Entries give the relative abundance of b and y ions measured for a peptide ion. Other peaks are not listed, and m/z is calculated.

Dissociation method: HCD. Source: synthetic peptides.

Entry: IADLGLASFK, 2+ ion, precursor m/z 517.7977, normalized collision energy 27
(147.1128,3) = y1
(185.1284,80) = b2
(294.1812,5) = y2
(300.1554,65) = b3
(368.2236,2) = y7^2
(381.2133,12) = y3
(413.2395,5) = b4
(425.7371,1) = y8^2
(452.2504,14) = y4
(461.2556,1) = y9^2
(470.2609,5) = b5
(565.3344,8) = y5
(583.3450,1) = b6
(622.3559,64) = y6
(654.3821,1) = b7
(735.4399,23) = y7
(741.4141,1) = b8
(850.4669,100) = y8
(888.4825,1) = b9
(921.5040,57) = y9

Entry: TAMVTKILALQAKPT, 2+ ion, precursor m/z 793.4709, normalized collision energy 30
(120.0655,5) = y1
(173.0921,22) = b2
(217.1183,100) = y2
(304.1326,40) = b3
(345.2133,16) = y3
(403.2010,17) = b4
(416.2504,6) = y4
(504.2487,9) = b5
(544.3090,9) = y5
(621.3679,4) = b12^2
(632.3436,8) = b6
(657.3930,5) = y6
(707.4285,4) = y13^2
(728.4301,10) = y7
(745.4277,21) = b7
(841.5142,14) = y8
(858.5117,21) = b8
(929.5488,21) = b9
(954.5983,8) = y9
(1042.6329,15) = b10
(1082.6932,8) = y10
(1170.6915,13) = b11
(1183.7408,11) = y11
(1241.7286,25) = b12
(1369.8236,9) = b13

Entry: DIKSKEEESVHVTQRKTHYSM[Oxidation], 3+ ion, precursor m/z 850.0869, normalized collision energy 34
(166.0532,25) = y1
(229.1183,16) = b2
(253.0853,48) = y2
(357.2133,29) = b3
(416.1486,24) = y3
(444.2453,49) = b4
(553.2075,26) = y4
(584.2824,13) = y9^2
(641.8173,27) = b11^2
(701.3828,13) = b6
(702.3461,44) = y11^2
(795.3963,41) = y13^2
(924.4389,22) = y15^2
(988.9601,66) = y16^2
(1053.0077,35) = y17^2
(1096.5237,100) = y18^2
(1167.5575,34) = y9

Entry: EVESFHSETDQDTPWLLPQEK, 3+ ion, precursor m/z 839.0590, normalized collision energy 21
(147.1128,5) = y1
(229.1183,3) = b2
(276.1554,3) = y2
(358.1609,2) = b3
(404.2140,2) = y3
(501.2667,79) = y4
(505.7871,100) = y8^2
(556.3110,14) = y9^2
(614.3508,29) = y5
(645.2676,3) = b11^2
(702.7811,10) = b12^2
(727.4349,18) = y6
(753.3050,43) = b13^2
(801.8314,6) = b14^2
(894.8710,13) = b15^2
(913.5142,12) = y7
(945.3948,3) = b8
(951.4130,23) = b16^2
(1007.9551,21) = b17^2
(1010.5670,65) = y8
(1046.4425,3) = b9
(1111.6146,6) = y9
(1144.0293,5) = y19^2
(1161.4695,4) = b10
(1226.6416,5) = y10
(1289.5281,6) = b11
(1404.5551,6) = b12
(1505.6027,27) = b13

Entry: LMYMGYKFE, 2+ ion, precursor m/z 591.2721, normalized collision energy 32
(148.0604,10) = y1
(245.1318,100) = b2
(387.6782,1) = y6^2
(408.1952,26) = b3
(423.2238,64) = y3
(469.2098,2) = y7^2
(539.2357,1) = b4
(586.2871,14) = y4
(596.2571,2) = b5
(643.3086,77) = y5
(759.3204,1) = b6
(774.3491,47) = y6
(937.4124,60) = y7
(1034.4838,2) = b8
(1068.4529,11) = y8

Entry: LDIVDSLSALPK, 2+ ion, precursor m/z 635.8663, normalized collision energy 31
(147.1128,4) = y1
(229.1183,51) = b2
(244.1656,57) = y2
(342.2024,43) = b3
(357.2496,13) = y3
(428.2867,6) = y4
(441.2708,3) = b4
(465.2687,1) = y9^2
(515.3188,16) = y5
(521.8108,1) = y10^2
(556.2977,3) = b5
(579.3243,1) = y11^2
(628.4028,8) = y6
(643.3297,2) = b6
(715.4349,25) = y7
(830.4618,100) = y8
(914.4829,2) = b9
(929.5302,72) = y9
(1027.5670,1) = b10
(1042.6143,18) = y10
(1157.6412,14) = y11

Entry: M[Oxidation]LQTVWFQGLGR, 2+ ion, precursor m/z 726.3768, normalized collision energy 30
(175.1190,4) = y1
(232.1404,12) = y2
(261.1267,18) = b2
(345.2245,2) = y3
(389.1853,22) = b3
(402.2459,17) = y4
(432.2298,1) = y7^2
(490.2330,8) = b4
(530.3045,15) = y5
(589.3014,3) = b5
(596.3171,4) = y10^2
(677.3729,35) = y6
(775.3807,1) = b6
(863.4523,100) = y7
(962.5207,33) = y8
(1063.5684,58) = y9
(1191.6270,41) = y10
(1304.7109,5) = y11

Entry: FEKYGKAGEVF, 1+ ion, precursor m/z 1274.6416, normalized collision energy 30
(277.1183,13) = b2
(405.2133,19) = b3
(568.2766,54) = b4
(625.2980,36) = b5
(650.3508,30) = y6
(707.3723,76) = y7
(753.3930,58) = b6
(824.4301,75) = b7
(870.4356,32) = y8
(881.4516,26) = b8
(998.5306,37) = y9
(1010.4942,94) = b9
(1109.5626,100) = b10

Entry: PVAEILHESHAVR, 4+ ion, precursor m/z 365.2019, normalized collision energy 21
(173.1159,2) = y3^2
(175.1190,6) = y1
(197.1284,18) = b2
(241.6453,4) = y4^2
(268.1656,4) = b3
(274.1874,10) = y2
(279.1438,11) = y7^3
(285.1613,10) = y5^2
(316.8385,7) = y8^3
(345.2245,28) = y3
(349.6826,11) = y6^2
(354.5332,14) = y9^3
(371.8611,26) = b10^3
(380.7213,7) = b7^2
(395.5401,3) = b11^3
(397.2082,21) = b4
(397.5474,4) = y10^3
(418.2121,84) = y7^2
(421.2264,100) = y11^3
(445.2425,10) = b8^2
(454.2492,38) = y12^3
(474.7541,36) = y8^2
(482.2834,7) = y4
(510.2922,23) = b5
(531.2961,37) = y9^2
(557.2880,3) = b10^2
(569.3154,9) = y5
(595.8174,40) = y10^2
(631.3360,38) = y11^2
(698.3580,9) = y6

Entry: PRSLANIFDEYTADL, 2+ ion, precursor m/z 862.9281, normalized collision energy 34
(132.1019,22) = y1
(247.1288,60) = y2
(254.1611,13) = b2
(318.1660,4) = y3
(341.1932,6) = b3
(376.7243,18) = b7^2
(419.2137,7) = y4
(450.2585,5) = b8^2
(454.2773,12) = b4
(507.7720,57) = b9^2
(525.3143,24) = b5
(572.2933,30) = b10^2
(582.2770,3) = y5
(639.3573,74) = b6
(653.8250,4) = b11^2
(704.3488,6) = b12^2
(739.8674,2) = b13^2
(752.4413,73) = b7
(797.3808,2) = b14^2
(899.5098,48) = b8
(1014.5367,93) = b9
(1143.5793,100) = b10
(1306.6426,26) = b11
(1407.6903,6) = b12
(1478.7274,5) = b13
(1593.7544,8) = b14
(1627.7963,1) = y14

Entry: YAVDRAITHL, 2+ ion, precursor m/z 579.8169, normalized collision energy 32
(132.1019,9) = y1
(235.1077,22) = b2
(269.1608,47) = y2
(370.2085,19) = y3
(498.2853,15) = y9^2
(514.2696,28) = b9^2
(676.3413,12) = b6
(789.4254,37) = b7
(825.4577,9) = y7
(890.4730,100) = b8
(924.5261,23) = y8
(995.5632,18) = y9
(1027.5320,17) = b9

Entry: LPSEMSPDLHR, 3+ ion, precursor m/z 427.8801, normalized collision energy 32
(175.1190,100) = y1
(211.1441,37) = b2
(213.1346,13) = y3^2
(312.1779,26) = y2
(319.1745,45) = y5^2
(362.6905,15) = y6^2
(425.2619,40) = y3
(536.2480,10) = y9^2
(540.2889,28) = y4
(637.3416,61) = y5
(724.3737,45) = y6
(855.4141,25) = y7
(984.4567,9) = y8
(1071.4888,14) = y9

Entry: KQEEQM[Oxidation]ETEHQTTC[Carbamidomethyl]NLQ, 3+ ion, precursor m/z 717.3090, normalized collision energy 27
(147.0764,69) = y1
(257.1608,1) = b2
(260.1605,14) = y2
(374.2034,3) = y3
(386.2034,1) = b3
(395.6736,1) = b6^2
(460.1949,1) = b7^2
(515.2460,1) = b4
(534.2341,3) = y4
(643.3046,1) = b5
(643.7695,1) = b10^2
(707.7988,7) = b11^2
(758.3226,14) = b12^2
(808.8465,22) = b13^2
(888.8618,19) = b14^2
(919.3826,2) = b7
(945.8833,100) = b15^2
(947.3831,3) = y15^2
(1002.4253,74) = b16^2
(1149.4729,1) = b9
(1286.5317,1) = b10

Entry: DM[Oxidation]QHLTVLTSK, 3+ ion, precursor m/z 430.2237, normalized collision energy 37
(147.1128,64) = y1
(224.6419,3) = y4^2
(234.1448,97) = y2
(263.0696,12) = b2
(264.5972,2) = b4^2
(335.1925,100) = y3
(371.6631,1) = b6^2
(391.1282,8) = b3
(448.2766,64) = y4
(449.7715,5) = y8^2
(528.1871,18) = b4
(528.2631,2) = b9^2
(547.3450,23) = y5
(641.2712,8) = b5
(648.3926,21) = y6
(742.3188,9) = b6
(761.4767,9) = y7
(841.3873,2) = b7